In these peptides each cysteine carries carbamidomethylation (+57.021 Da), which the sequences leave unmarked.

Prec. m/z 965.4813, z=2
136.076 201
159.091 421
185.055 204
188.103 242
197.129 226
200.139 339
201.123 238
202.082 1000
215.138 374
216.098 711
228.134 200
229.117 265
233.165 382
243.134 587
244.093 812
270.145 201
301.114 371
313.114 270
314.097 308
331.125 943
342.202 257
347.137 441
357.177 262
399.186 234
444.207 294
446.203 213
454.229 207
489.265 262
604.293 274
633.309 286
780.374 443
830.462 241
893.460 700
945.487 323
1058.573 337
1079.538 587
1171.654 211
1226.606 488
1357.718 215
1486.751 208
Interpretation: SNELEDALLDLLDNLDK
Certainty: good
Close rivals: nothing close
Modified residues: none | Molecular formula: C82H136N20O33 | Theoretical neutral mass: 1928.9579 Da | Backbone bonds with an ion: 10 of 16 | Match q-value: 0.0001 | Taxon: Escherichia coli | Measured neutral mass: 1928.948 Da | Order not fixed by the main ion series: S1-N2, D6-A7, N14-K17
Interpreted peaks: b2-NH3 (185.055); b2 (202.082); b3-H2O (313.114); b3-NH3 (314.097); b3 (331.125); internal LLD (342.202); internal NEL (357.177); b4 (444.207); y4 (489.265); y5 (604.293); y7 (830.462); y8 (945.487); y9 (1058.573); y10 (1171.654); y12 (1357.718); y13 (1486.751)

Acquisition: The analysed material came from Escherichia coli. Digestion of the proteins employed trypsin. Setup: Q Exactive, HCD.